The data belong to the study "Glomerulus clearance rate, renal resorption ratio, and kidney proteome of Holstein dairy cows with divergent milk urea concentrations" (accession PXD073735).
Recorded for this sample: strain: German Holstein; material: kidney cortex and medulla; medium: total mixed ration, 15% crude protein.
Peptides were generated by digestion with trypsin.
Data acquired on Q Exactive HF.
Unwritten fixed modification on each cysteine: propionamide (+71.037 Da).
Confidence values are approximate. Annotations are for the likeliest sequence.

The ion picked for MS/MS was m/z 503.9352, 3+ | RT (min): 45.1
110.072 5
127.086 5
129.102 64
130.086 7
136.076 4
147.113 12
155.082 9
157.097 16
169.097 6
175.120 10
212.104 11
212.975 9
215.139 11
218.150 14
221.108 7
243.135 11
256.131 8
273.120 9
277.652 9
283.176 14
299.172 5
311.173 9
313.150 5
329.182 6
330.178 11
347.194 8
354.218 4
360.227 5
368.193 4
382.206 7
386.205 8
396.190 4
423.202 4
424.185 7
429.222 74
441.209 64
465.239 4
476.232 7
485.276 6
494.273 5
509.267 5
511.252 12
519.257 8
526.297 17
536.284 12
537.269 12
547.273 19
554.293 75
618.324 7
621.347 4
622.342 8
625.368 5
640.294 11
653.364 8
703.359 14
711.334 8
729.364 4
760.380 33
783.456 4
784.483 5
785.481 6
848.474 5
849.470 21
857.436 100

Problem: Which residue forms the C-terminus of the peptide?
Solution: Lysine [K].

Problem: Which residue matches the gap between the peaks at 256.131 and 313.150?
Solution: Spacing 57.019 -> glycine (G), residue mass 57.021.

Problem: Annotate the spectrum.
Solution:
y1 147.113
y2 218.150
y3 347.194
y4 476.232
y5 547.273
y7 703.359
y8 760.380
y9 857.436
y9(2+) 429.222
b2 169.097
b3 256.131
b4 313.150
b5 441.209
b6 554.293
b7 653.364
y1-H2O 129.102
y1-NH3 130.086
y3-H2O 329.182
y11-H2O(2+) 526.297
b5-H2O 423.202
b5-NH3 424.185
b6-H2O 536.284
b6-NH3 537.269
a7 625.368
int PG-CO 127.086
int PG 155.082
int GV 157.097
int PGG 212.104
int SGQ 273.120
int GQL 299.172
int VPGG 311.173
int PGGVA 382.206
int SGQL 386.205
int PGGVAE 511.252

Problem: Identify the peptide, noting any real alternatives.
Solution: PASGQLVPGGVAEEAK 99%

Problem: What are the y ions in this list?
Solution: y1, y2, y3, y4, y5, y7, y8 and y9.

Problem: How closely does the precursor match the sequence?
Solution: We calculate m/z 503.9351, so the error is +0.2 ppm.

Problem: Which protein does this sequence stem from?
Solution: 2-iminobutanoate/2-iminopropanoate deaminase (RIDA, Q3T114), residues 41 to 56.